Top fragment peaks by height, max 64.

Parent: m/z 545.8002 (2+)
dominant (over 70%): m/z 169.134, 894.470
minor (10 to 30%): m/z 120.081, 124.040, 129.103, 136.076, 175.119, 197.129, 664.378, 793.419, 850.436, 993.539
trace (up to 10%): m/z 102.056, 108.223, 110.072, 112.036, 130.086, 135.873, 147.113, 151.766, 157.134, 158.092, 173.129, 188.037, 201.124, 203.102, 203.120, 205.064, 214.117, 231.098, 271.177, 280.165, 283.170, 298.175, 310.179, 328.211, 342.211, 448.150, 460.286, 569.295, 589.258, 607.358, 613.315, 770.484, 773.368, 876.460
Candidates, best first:
* PVTEGFTAIR - 0.99
Precursor mass error: +3.7 ppm
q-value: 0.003
Protein match: methylaspartate ammonia-lyase (TPE_1176, S6A3L3)
Observed mass: 1089.586 Da
Annotation: 102.06 imm E; 120.08 imm F; 158.09 y1-NH3; 169.13 a2; 173.13 VT-CO internal; 175.12 y1; 197.13 b2; 201.12 VT internal; 203.10 TE-CO internal; 231.10 TE internal; 271.18 y2-NH3; 280.17 b3-H2O; 298.18 b3; 342.21 y3-NH3; 460.29 y4; 607.36 y5; 664.38 y6; 793.42 y7; 876.46 y8-H2O; 894.47 y8; 993.54 y9

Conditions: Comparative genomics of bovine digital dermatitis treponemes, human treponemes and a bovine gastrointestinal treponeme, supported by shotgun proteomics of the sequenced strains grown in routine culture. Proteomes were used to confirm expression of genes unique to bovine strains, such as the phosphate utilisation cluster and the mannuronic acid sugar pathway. Conditions of this sample: organism: Treponema pedis; material: cell pellet. The sample was digested using trypsin. The spectra were recorded on Q Exactive.